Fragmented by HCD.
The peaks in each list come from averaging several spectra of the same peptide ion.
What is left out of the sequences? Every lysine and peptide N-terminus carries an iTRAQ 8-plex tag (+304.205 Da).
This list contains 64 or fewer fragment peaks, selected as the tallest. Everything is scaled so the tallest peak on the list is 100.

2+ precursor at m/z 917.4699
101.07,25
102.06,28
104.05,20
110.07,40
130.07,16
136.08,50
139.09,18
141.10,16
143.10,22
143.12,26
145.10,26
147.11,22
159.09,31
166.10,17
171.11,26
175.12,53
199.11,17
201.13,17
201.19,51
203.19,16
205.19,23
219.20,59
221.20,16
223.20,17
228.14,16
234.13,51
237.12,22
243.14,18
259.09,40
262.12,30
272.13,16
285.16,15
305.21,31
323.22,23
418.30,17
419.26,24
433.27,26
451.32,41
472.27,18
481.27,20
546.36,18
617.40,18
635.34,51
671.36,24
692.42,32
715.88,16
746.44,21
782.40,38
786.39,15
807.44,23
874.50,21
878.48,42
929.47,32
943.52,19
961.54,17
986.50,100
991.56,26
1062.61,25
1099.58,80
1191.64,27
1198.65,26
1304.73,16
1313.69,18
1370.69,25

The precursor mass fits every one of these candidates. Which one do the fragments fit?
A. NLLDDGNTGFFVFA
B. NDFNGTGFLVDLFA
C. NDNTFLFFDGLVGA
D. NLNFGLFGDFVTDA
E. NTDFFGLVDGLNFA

Result: E, NTDFFGLVDGLNFA. b and y ions matched in the spectrum: 2 for A, 2 for B, 1 for C, 1 for D and 10 for E.

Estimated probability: 99%
Annotation: y(2) = 237.12 | b(1) = 419.26 | b(3) = 635.34 | b(4) = 782.40 | b(5) = 929.47 | b(6) = 986.50 | b(7) = 1099.58 | b(8) = 1198.65 | b(9) = 1313.69 | b(10) = 1370.69 | internal-VDG = 272.13 | internal-GLN = 285.16 | whole tag = 305.21